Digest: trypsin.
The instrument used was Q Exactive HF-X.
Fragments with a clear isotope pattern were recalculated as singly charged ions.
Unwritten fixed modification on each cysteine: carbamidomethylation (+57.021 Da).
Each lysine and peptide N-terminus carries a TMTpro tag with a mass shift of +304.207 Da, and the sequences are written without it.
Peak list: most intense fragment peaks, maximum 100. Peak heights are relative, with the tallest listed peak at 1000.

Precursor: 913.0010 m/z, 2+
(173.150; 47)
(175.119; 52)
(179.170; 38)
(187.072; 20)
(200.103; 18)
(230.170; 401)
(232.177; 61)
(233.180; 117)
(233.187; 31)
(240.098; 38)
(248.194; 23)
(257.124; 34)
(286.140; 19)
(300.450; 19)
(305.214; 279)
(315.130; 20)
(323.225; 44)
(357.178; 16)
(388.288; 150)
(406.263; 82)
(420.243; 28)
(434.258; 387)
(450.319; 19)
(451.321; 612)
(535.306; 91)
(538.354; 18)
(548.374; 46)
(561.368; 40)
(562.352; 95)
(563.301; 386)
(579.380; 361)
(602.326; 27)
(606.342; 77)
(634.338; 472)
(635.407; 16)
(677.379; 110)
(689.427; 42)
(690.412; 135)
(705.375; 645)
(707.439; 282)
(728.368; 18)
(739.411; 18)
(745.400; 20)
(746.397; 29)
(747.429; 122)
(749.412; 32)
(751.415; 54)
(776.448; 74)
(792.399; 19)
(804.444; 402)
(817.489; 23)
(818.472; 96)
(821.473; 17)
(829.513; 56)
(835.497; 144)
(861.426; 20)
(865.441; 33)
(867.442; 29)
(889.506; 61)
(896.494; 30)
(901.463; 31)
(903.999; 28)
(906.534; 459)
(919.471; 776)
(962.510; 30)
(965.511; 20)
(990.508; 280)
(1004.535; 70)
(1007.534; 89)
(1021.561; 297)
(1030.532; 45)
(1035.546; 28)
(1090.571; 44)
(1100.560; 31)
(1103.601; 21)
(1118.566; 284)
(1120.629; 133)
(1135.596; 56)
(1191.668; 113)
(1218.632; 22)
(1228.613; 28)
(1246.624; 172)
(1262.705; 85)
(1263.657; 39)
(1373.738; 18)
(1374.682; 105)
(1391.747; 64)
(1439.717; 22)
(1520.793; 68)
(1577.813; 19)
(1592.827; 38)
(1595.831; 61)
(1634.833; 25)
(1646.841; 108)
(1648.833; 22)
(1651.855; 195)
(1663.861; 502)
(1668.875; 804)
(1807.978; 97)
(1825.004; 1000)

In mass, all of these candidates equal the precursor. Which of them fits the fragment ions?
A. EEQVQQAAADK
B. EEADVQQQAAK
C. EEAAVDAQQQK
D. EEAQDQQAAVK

Best fit: C
Matches among the b and y ions: 6 for A, 8 for B, 20 for C and 8 for D.

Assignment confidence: 99%
Annotation: y1 = 451.321, y2 = 579.380, y3 = 707.439, y4 = 835.497, y5 = 906.534, y6 = 1021.561, y7 = 1120.629, y8 = 1191.668, y9 = 1262.705, y10 = 1391.747, b1 = 434.258, b2 = 563.301, b3 = 634.338, b4 = 705.375, b5 = 804.444, b6 = 919.471, b7 = 990.508, b8 = 1118.566, b9 = 1246.624, b10 = 1374.682, y2-H2O = 561.368, y2-NH3 = 562.352, y3-H2O = 689.427, y3-NH3 = 690.412, y4-H2O = 817.489, y4-NH3 = 818.472, y5-NH3 = 889.506, y6-NH3 = 1004.535, y7-NH3 = 1103.601, y10-H2O = 1373.738, b6-H2O = 901.463, b8-H2O = 1100.560, b9-H2O = 1228.613, a1 = 406.263, a2 = 535.306, a3 = 606.342, a4 = 677.379, a5 = 776.448, a7 = 962.510, a8 = 1090.571, a9 = 1218.632, parent-H2O++ = 903.999, parent = 1825.004, internal DA = 187.072, internal AQ = 200.103, internal QQ = 257.124, internal AVD = 286.140, internal DAQ = 315.130, internal AAVD = 357.178, cleaved tag = 305.214